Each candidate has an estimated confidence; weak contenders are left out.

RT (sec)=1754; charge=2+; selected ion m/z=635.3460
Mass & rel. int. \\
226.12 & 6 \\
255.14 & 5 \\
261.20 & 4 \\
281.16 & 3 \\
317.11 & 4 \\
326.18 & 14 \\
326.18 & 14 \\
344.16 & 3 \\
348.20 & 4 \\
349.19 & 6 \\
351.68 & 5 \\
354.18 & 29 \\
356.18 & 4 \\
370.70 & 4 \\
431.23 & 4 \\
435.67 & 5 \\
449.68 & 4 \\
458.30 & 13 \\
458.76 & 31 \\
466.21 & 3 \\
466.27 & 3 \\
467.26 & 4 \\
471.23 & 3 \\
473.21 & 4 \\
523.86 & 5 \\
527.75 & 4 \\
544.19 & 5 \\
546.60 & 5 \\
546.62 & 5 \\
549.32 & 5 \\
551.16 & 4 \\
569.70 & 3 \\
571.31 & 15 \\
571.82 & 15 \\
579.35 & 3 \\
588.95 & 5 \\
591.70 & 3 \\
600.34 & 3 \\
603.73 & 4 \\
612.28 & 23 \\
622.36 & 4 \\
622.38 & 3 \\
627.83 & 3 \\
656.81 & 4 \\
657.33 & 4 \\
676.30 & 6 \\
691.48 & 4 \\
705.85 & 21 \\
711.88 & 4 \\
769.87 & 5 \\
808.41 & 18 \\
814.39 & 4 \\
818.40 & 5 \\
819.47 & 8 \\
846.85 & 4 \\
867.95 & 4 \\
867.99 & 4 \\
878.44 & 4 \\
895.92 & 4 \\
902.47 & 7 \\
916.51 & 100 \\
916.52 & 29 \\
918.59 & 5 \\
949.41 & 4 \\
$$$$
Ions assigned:
- 458.30: y4+
- 819.47: y7+
- 916.51: y8+
- 458.76: y8++
- 571.31: y11++
- 226.12: b3+
- 354.18: b5+
- 326.18: a5+
Rank 1: AGPGAPPTYPTLK (highly likely)
Modifications: none
Elemental formula: C59H92N14O17
Matched intensity: 40%
Source protein: Cytochrome P450 CypX (CCNA_00995, A0A0H3C733)
Measured neutral mass: 1268.677 Da
Order taken from the database: A1-G2, G4-A5, P7-Y9, P10-K13

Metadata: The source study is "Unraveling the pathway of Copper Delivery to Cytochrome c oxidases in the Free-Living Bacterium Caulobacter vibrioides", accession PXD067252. Sample species: Caulobacter vibrioides NA1000. Recorded for this sample: strain: NA1000; material: whole cells. Protein cleavage by trypsin. The spectra were recorded on timsTOF Pro.